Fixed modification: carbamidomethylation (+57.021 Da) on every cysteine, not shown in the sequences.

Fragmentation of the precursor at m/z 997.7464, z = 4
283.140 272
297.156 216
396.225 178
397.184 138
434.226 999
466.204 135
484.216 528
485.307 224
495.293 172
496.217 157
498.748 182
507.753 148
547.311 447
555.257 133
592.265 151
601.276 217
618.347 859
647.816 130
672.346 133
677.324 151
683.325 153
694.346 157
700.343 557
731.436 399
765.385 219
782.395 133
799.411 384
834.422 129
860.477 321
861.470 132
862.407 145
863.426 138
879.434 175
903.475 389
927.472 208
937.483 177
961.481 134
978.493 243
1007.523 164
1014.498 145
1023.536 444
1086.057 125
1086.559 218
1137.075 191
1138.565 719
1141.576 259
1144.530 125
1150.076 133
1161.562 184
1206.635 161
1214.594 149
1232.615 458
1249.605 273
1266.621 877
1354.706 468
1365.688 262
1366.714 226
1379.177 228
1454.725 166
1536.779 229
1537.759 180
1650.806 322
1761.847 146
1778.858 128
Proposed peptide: WAASGQVVQSFAPANNSPIANVQNGNVQDYEIAISEAK 99%
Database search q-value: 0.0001
Precursor neutral mass: 3986.956 Da
Assignments: 434.226 [y(4)]; 547.311 [y(5)]; 618.347 [y(6)]; 731.436 [y(7)]; 860.477 [y(8)]; 1023.536 [y(9)]; 1138.565 [y(10)]; 1266.621 [y(11)]; 1365.688 [y(12)]; 1536.779 [y(14)]; 1650.806 [y(15)]; 1778.858 [y(16)]; 1137.075 [y(21)^2]; 601.276 [b(6)]; 700.343 [b(7)]; 799.411 [b(8)]; 927.472 [b(9)]; 1014.498 [b(10)]; 1161.562 [b(11)]; 1232.615 [b(12)]; 1249.605 [y(11)-NH3]; 1761.847 [y(16)-NH3]; 683.325 [b(7)-NH3]; 782.395 [b(8)-NH3]; 1144.530 [b(11)-NH3]; 1214.594 [b(12)-H2O]; 672.346 [a(7)]; 283.140 [int. PAN]; 396.225 [int. PIAN]; 397.184 [int. PANN]; 484.216 [int. PANNS]; 495.293 [int. PIANV]

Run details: The digesting enzyme was trypsin. The fragmentation method was HCD.